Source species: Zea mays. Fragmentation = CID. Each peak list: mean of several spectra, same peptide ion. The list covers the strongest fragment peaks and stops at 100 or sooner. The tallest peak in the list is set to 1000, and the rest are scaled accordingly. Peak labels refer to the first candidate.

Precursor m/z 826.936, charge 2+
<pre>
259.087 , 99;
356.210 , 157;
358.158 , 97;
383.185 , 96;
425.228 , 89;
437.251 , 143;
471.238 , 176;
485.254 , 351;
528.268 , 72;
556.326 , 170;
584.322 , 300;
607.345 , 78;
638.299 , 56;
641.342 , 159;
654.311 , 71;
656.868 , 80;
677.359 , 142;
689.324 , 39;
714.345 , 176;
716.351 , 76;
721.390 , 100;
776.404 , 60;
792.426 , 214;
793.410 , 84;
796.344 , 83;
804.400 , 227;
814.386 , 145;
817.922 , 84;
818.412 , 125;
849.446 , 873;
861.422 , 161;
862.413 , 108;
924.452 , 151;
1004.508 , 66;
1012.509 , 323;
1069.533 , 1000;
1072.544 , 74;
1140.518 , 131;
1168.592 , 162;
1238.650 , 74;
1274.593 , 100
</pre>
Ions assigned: 437.251: y3; 607.345: y5; 721.390: y6; 792.426: y7; 849.446: y8; 425.228: y8²⁺; 1012.509: y9; 1069.533: y10; 1168.592: y11; 356.210: b3; 485.254: b4; 584.322: b5; 641.342: b6; 804.400: b7; 861.422: b8; 556.326: a5; 776.404: a7; 817.922: precursor-H2O²⁺; 818.412: precursor-NH3²⁺; 259.087: internal EE; 358.158: internal EEV; 471.238: internal LEEV; 862.413: b8+i
Peptide call: LLEEVGYGANAVVYR
Confidence in the match: confident, 99%
Share of listed intensity explained: 75%
Cleavages seen: 9 of 14